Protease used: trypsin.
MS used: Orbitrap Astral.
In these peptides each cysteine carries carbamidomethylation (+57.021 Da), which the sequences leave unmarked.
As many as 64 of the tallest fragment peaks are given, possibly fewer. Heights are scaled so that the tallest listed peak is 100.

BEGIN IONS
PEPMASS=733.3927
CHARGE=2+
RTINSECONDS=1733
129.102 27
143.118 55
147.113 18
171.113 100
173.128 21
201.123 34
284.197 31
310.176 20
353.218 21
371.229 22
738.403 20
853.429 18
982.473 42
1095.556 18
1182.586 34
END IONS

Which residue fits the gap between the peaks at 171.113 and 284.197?
The gap is 113.084, which matches leucine or isoleucine (L/I), residue mass 113.084.

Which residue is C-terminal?
It is lysine (K).

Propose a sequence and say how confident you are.
AVISLEDVDTIYK (almost certain)

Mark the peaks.
129.102	y1-H2O
143.118	a2
147.113	y1
171.113	b2
173.128	int. IS-CO
201.123	int. IS
284.197	b3
310.176	y2
353.218	b4-H2O
371.229	b4
738.403	y6
853.429	y7
982.473	y8
1095.556	y9
1182.586	y10

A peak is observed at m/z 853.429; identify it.
The signal at m/z 853.429 is annotated y7: the last 7 residues (DVDTIYK), charge 1+.

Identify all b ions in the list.
b2, b3 and b4.

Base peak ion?
Peak at m/z 171.113, assigned b2: the first 2 residues (AV), charge 1+.